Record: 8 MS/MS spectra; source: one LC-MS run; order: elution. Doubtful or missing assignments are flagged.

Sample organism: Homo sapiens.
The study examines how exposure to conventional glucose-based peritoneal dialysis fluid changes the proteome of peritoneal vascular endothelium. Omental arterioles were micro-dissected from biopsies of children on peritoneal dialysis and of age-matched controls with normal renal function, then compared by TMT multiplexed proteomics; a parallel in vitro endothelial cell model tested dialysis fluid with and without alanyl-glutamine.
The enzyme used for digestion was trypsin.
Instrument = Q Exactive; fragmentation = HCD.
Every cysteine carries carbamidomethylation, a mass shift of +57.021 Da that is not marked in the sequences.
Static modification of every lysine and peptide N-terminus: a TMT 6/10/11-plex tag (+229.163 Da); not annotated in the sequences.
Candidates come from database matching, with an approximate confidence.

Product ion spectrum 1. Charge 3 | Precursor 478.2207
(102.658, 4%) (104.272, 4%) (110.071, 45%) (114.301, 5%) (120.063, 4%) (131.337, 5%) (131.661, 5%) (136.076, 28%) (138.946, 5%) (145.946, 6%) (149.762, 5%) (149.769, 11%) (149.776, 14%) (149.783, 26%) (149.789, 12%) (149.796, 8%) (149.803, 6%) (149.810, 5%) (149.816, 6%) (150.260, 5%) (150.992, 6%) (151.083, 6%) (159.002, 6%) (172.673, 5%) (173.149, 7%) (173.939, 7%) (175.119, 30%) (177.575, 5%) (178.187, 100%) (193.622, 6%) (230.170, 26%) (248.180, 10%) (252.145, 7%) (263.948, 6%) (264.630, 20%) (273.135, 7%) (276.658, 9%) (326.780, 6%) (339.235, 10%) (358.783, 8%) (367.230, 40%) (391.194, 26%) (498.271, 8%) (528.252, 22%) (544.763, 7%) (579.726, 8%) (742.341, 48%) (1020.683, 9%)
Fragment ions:
H immonium	110.071
Y immonium	136.076
y1	175.119
whole tag	230.170
y4^2	264.630
a1	339.235
b1	367.230
y3	391.194
b2	498.271
y4	528.252
b4	742.341
First choice: HMEDYHTDR (prob. 85%)
Molecular formula: C57[13C]4H90N17[15N]O20S

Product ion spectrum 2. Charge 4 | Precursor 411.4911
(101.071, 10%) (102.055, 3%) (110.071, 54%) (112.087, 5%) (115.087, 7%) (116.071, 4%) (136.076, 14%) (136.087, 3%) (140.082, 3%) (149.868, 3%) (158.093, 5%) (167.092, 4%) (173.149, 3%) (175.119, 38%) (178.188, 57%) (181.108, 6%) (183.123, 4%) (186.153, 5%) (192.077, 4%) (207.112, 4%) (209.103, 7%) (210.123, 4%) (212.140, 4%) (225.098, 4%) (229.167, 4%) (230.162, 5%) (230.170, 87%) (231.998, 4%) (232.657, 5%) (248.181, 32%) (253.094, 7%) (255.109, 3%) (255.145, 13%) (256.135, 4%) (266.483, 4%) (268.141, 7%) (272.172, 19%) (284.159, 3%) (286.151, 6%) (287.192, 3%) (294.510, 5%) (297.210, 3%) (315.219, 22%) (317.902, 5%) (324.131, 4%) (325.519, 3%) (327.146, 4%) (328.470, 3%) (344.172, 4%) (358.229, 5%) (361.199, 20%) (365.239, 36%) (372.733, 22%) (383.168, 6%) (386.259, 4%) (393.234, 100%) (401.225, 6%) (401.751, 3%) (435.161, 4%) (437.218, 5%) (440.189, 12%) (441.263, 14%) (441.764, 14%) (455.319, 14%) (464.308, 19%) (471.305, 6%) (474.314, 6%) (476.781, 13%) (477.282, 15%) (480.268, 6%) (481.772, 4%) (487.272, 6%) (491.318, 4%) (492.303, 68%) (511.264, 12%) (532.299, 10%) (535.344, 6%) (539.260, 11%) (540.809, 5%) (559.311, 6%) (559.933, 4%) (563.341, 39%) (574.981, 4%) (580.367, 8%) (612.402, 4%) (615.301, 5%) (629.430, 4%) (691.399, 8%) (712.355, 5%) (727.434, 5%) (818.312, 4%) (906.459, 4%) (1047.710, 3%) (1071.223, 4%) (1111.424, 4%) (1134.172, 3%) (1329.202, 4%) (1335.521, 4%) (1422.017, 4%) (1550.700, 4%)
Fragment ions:
Q immonium	101.071
H immonium	110.071
R-NH3 immonium	112.087
Y immonium	136.076
y1-NH3	158.093
y1	175.119
AH-CO internal	181.108
AH internal	209.103
HD-CO internal	225.098
whole tag	230.170
HD internal	253.094
y2-NH3	255.145
y2	272.172
y5^3	294.510
y3^2	315.219
AHD internal	324.131
a1	365.239
y4^2	372.733
b1	393.234
y5^2	441.263
y5^2 isotope	441.764
KP internal	455.319
a2	464.308
y6^2	476.781
y6^2 isotope	477.282
b2	492.303
y7-NH3^2	532.299
a3	535.344
y7^2	540.809
b3	563.341
y3-NH3	612.402
y3	629.430
b4	691.399
y4-NH3	727.434
First choice: YVAQAHDKPR (prob. 99%)
Molecular formula: C68[13C]8H121N19[15N]2O19

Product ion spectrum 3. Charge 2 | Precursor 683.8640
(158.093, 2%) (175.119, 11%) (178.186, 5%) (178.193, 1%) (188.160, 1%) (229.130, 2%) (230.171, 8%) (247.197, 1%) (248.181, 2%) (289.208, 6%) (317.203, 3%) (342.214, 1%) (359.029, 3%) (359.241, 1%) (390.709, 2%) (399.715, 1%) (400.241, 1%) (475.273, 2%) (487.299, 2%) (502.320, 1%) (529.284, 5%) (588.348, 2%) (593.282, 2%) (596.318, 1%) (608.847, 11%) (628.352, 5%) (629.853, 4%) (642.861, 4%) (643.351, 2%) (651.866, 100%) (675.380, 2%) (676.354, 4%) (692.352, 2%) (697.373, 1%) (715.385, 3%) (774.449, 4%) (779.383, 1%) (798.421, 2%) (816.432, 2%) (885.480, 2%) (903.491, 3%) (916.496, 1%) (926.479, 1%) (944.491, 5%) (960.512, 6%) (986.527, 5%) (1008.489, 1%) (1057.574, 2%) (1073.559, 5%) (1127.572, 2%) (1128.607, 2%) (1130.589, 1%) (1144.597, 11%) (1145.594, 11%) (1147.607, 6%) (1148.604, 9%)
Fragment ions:
y1-NH3	158.093
y1	175.119
y2-NH3	229.130
whole tag	230.171
a1	289.208
b1	317.203
y3-NH3	342.214
y3	359.241
b2-CH4SO	400.241
y4	487.299
b3-CH4SO	529.284
y5	588.348
b3	593.282
b4-CH4SO	628.352
prec-CH4SO^2	651.866
y6	675.380
b4	692.352
b5-CH4SO	715.385
y7	774.449
b5	779.383
b6-CH4SO	816.432
y8-H2O	885.480
y8	903.491
b7-CH4SO	944.491
y9-CH4SO	986.527
b7	1008.489
b8-CH4SO	1057.574
b9-CH4SO	1128.607
First choice: SM[Oxidation]EVSTQLAR (prob. 99%)
Molecular formula: C53[13C]4H100N15[15N]O20S

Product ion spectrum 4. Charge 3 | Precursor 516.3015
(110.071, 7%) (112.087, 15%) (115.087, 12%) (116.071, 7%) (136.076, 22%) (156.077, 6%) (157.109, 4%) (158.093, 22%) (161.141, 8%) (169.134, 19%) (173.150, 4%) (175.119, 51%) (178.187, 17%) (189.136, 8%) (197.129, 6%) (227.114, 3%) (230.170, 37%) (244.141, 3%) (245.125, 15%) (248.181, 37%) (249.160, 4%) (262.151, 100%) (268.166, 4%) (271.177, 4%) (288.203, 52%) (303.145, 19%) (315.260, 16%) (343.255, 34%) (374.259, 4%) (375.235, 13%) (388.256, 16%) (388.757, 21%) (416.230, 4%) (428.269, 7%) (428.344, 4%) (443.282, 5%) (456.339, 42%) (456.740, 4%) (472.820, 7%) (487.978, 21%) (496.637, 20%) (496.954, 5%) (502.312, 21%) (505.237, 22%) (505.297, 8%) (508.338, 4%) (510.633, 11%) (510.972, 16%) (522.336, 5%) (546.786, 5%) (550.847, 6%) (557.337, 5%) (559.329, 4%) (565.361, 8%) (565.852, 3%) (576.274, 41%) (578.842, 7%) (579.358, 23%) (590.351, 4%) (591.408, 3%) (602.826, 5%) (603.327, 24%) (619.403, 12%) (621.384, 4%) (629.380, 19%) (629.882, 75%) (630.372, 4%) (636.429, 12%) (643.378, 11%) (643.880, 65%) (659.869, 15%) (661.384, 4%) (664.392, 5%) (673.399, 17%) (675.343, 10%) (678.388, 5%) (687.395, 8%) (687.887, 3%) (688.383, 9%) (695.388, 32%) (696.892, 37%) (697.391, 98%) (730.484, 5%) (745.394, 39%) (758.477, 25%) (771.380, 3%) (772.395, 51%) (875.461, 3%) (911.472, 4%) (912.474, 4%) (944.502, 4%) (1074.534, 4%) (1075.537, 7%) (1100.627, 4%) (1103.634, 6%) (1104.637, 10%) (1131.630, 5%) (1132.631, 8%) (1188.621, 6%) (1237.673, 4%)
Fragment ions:
R-NH3 immonium	112.087
Y immonium	136.076
y1-H2O	157.109
y1-NH3	158.093
y1	175.119
whole tag	230.170
y2-H2O	244.141
y2-NH3	245.125
y2	262.151
PVA internal	268.166
a1	315.260
b1	343.255
b4^2	388.256
b5-NH3^2	428.269
a2	428.344
b2	456.339
y5	505.237
y6	576.274
a3	591.408
y11^2	602.826
b3	619.403
b10^2	643.378
y7	675.343
b4-NH3	758.477
y8	772.395
y9-NH3	911.472
y10-NH3	1074.534
First choice: IIYRPVAGGESR (prob. 99%)
Molecular formula: C66[13C]4H116N19[15N]O19

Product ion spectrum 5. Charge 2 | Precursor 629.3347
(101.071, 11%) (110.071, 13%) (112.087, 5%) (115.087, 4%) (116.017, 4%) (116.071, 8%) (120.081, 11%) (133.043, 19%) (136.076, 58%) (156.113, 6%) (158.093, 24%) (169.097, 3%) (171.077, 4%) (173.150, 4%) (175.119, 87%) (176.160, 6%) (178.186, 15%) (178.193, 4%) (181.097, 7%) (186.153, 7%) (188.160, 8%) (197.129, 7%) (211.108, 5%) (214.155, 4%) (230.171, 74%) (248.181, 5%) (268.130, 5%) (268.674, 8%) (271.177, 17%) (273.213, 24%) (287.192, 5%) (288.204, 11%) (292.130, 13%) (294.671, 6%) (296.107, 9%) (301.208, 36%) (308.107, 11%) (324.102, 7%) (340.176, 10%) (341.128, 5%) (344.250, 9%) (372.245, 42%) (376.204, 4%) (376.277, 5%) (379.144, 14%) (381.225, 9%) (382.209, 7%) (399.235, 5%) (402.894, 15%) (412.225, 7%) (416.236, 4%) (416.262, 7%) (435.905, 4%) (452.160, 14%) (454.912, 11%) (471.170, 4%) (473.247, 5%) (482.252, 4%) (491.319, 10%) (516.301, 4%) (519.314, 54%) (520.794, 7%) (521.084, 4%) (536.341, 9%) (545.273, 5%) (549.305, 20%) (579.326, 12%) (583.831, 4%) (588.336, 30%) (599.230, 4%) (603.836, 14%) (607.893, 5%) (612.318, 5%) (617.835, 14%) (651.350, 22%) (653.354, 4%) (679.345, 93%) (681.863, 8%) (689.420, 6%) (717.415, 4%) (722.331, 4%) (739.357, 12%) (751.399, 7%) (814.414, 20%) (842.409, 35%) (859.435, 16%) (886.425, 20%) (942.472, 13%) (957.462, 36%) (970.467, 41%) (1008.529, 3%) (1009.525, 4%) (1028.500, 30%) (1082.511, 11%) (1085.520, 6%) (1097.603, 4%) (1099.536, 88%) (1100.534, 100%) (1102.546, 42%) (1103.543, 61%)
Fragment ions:
Q immonium	101.071
R-NH3 immonium	112.087
F immonium	120.081
C(cam) immonium	133.043
Y immonium	136.076
y1-NH3	158.093
y1	175.119
whole tag	230.171
y2-NH3	271.177
a1	273.213
y2	288.204
b1	301.208
a2	344.250
b2	372.245
AFC internal	379.144
y3-NH3	399.235
y3	416.262
CYQ internal	452.160
FCY internal	471.170
a3	491.319
b3	519.314
y4	579.326
FCYQ internal	599.230
a4	651.350
b4	679.345
y5-NH3	722.331
y5	739.357
a5	814.414
b5	842.409
y6	886.425
a6	942.472
y7	957.462
b6	970.467
First choice: AAFCYQIR (prob. 99%)
Molecular formula: C54[13C]4H89N14[15N]O14S

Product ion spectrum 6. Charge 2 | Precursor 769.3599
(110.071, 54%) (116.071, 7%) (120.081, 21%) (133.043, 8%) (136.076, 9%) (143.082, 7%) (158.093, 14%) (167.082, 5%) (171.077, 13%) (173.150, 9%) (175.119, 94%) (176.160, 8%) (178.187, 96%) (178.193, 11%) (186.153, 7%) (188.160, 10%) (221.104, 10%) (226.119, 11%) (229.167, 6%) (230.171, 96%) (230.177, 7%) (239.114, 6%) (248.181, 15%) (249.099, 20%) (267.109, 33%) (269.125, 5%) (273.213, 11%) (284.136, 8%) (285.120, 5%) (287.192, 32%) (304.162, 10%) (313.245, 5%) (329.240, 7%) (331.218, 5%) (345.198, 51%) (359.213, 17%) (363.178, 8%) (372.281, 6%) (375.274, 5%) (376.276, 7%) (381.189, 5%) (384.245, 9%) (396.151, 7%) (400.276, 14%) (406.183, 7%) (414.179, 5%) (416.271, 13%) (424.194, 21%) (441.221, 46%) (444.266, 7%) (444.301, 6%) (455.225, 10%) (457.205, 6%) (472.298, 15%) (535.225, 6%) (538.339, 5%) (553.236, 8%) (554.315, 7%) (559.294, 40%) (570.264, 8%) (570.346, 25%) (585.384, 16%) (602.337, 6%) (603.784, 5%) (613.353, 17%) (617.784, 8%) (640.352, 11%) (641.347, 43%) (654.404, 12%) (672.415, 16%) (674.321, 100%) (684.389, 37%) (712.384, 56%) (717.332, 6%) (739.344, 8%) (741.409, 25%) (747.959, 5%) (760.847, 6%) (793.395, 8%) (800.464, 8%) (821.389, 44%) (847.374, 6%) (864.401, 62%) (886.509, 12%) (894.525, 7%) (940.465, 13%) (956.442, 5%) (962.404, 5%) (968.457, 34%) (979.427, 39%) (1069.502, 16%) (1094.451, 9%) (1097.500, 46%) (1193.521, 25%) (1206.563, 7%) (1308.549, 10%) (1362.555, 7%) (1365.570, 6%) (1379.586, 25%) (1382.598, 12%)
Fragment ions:
H immonium	110.071
F immonium	120.081
y1-NH3	158.093
y1	175.119
whole tag	230.171
EH-CO internal	239.114
EH-H2O internal	249.099
EH internal	267.109
y2	304.162
b1	345.198
EHE internal	396.151
FEH internal	414.179
a2	416.271
y3-NH3	424.194
y3	441.221
b2	444.266
y4-NH3	553.236
b3	559.294
y4	570.264
b8^2	617.784
b4	674.321
y5	717.332
prec-NH3^2	760.847
a5	793.395
b5	821.389
y6-NH3	847.374
y6	864.401
a6	940.465
y7-NH3	962.404
b6	968.457
y7	979.427
a7	1069.502
y8	1094.451
b7	1097.500
y9	1193.521
First choice: DVDDFFEHER (prob. 99%)
Molecular formula: C65[13C]4H97N16[15N]O23

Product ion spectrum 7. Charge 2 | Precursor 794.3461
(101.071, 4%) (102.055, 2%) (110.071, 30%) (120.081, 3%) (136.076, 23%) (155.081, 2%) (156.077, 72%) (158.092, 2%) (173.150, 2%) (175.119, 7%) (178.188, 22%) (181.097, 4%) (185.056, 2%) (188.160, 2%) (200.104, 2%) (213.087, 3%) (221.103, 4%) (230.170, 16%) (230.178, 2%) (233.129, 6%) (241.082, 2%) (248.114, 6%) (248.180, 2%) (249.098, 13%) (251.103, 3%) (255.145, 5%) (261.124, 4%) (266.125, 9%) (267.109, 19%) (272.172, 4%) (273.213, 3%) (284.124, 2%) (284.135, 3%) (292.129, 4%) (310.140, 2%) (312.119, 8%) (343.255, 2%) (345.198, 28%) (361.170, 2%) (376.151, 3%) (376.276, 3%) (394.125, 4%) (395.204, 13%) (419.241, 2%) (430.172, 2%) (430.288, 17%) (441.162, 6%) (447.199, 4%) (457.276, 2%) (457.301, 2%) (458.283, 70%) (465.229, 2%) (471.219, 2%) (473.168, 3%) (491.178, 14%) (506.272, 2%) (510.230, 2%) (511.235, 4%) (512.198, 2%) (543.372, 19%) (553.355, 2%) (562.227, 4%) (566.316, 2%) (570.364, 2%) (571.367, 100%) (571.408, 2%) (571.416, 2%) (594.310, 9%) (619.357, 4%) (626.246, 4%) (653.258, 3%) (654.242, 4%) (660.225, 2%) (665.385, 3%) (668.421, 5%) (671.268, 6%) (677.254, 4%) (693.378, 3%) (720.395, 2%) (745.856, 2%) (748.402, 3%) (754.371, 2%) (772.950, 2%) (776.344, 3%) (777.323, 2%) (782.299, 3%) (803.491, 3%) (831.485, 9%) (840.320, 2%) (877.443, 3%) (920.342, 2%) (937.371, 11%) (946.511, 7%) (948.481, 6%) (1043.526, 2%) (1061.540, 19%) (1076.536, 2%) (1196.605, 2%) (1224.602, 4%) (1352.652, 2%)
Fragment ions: none
First choice: unknown

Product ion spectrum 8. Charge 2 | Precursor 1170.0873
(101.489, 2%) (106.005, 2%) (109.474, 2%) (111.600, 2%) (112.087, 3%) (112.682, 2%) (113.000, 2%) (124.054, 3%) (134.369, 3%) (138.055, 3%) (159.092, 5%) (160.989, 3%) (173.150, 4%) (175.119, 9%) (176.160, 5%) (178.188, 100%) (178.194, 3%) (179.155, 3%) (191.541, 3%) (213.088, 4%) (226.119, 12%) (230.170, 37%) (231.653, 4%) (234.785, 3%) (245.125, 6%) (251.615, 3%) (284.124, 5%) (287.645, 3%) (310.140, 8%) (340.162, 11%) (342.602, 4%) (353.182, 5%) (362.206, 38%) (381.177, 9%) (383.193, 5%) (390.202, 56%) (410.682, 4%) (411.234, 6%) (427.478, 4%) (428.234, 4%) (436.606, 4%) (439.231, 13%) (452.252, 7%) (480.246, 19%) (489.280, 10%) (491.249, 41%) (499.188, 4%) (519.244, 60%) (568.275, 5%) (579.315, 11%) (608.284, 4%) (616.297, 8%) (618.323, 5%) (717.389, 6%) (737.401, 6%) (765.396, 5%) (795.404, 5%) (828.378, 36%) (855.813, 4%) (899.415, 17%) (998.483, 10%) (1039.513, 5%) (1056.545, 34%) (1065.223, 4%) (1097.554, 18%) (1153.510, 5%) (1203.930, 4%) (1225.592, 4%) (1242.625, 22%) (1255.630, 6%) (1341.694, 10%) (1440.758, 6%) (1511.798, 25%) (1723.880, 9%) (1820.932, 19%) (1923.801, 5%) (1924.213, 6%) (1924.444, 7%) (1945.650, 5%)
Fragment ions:
R-NH3 immonium	112.087
W immonium	159.092
y1	175.119
PD internal	213.088
PQ internal	226.119
whole tag	230.170
y2-NH3	245.125
PDA internal	284.124
PPD internal	310.140
PQN internal	340.162
a1	362.206
PPDA internal	381.177
PDAV internal	383.193
b1	390.202
PQNV internal	439.231
PPDAV internal	480.246
y4	489.280
a2	491.249
b2	519.244
PQNVE internal	568.275
PPDAVV internal	579.315
b3	616.297
y5	618.323
y6	717.389
b5	828.378
b6	899.415
b7	998.483
y9-NH3	1039.513
y9	1056.545
b8	1097.554
y10-NH3	1225.592
y10	1242.625
y11	1341.694
y12	1440.758
y13	1511.798
y15	1723.880
y16	1820.932
First choice: CEPPDAVVWPQNVEQVSR (prob. 99%)
Molecular formula: C99[13C]4H160N27[15N]O32S